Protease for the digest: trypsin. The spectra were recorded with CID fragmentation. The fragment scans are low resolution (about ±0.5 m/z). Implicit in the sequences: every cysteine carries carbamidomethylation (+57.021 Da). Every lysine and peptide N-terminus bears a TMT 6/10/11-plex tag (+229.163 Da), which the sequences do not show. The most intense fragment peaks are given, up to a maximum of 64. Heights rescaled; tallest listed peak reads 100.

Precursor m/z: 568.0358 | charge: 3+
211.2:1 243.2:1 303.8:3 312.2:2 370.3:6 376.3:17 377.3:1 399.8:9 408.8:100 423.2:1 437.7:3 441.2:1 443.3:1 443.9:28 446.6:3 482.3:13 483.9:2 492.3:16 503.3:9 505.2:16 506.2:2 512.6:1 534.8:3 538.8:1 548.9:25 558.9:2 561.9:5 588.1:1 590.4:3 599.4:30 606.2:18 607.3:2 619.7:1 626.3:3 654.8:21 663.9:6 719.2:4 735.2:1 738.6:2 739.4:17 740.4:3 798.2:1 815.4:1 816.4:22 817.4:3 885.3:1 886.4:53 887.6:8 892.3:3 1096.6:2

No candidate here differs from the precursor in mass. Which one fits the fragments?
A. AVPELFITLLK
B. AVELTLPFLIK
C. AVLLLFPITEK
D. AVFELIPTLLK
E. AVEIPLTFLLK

C fits best. Matched ions (b and y): 9 for A, 2 for B, 14 for C, 2 for D and 4 for E.

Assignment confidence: confident
Fragment annotation: 303.8 y3^2; 370.3 b5^2; 376.3 y1; 377.3 y1+i; 399.8 y5-H2O^2; 408.8 y5^2; 443.9 b6^2; 482.3 y6^2; 492.3 b7^2; 505.2 y2; 506.2 y2+i; 548.9 b8^2; 561.9 p-H2O^3; 590.4 b9-H2O^2; 599.4 b9^2; 606.2 y3; 607.3 y3+i; 626.3 b4; 654.8 b10-H2O^2; 663.9 b10^2; 719.2 y4; 739.4 b5; 740.4 b5+i; 816.4 y5; 817.4 y5+i; 886.4 b6; 887.6 b6+i; 1096.6 b8